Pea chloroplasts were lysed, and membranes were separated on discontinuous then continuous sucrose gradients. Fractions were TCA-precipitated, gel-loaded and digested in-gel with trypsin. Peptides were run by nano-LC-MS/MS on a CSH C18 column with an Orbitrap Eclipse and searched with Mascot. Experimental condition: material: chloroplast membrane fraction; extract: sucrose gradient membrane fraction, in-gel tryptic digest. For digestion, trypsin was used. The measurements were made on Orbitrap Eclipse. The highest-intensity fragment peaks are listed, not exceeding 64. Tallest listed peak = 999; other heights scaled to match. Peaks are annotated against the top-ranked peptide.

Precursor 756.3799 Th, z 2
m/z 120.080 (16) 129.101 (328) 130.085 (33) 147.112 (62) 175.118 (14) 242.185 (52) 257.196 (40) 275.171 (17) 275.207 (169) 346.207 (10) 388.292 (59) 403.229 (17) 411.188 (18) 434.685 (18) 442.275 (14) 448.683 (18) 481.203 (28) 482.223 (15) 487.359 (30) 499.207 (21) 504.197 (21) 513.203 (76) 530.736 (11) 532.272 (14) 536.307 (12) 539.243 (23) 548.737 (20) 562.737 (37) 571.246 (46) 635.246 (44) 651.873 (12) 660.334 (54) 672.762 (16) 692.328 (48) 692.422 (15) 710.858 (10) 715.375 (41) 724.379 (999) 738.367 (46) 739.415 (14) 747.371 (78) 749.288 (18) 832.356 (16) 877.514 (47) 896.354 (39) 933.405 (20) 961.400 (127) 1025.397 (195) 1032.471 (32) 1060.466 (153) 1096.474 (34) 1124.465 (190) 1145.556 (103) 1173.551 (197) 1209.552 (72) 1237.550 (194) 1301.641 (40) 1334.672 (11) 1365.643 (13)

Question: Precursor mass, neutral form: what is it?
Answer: 1510.745 Da, calculated as (m/z − 1.00728) × 2.

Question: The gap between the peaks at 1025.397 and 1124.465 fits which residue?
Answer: Gap 99.068: valine (V), residue mass 99.068.

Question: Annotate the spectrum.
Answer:
| m/z | ion |
|---|---|
| 147.11 | y1 +K |
| 275.21 | y2 +K |
| 388.29 | y3 +I |
| 487.36 | y4 +V |
| 877.51 | y8 |
| 635.25 | b5 |
| 749.29 | b7 +GG |
| 896.35 | b8 +F |
| 448.68 | b8++ |
| 1025.40 | b9 +E |
| 513.20 | b9++ |
| 1124.47 | b10 +V |
| 562.74 | b10++ |
| 1237.55 | b11 +I |
| 1365.64 | b12 +K |
| 129.10 | y1-H2O |
| 130.09 | y1-NH3 |
| 257.20 | y2-H2O |
| 571.25 | b5-CH4SO |
| 832.36 | b8-CH4SO |
| 961.40 | b9-CH4SO |
| 504.20 | b9-H2O++ |
| 1060.47 | b10-CH4SO |
| 1173.55 | b11-CH4SO |
| 1301.64 | b12-CH4SO |
| 1096.47 | a10 |
| 1209.55 | a11 |
| 724.38 | prec-CH4SO++ |
| 747.37 | prec-H2O++ |
| 120.08 | immonium F |

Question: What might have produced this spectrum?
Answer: {"SM[Oxidation]REDGGFEVIKK": "99%"}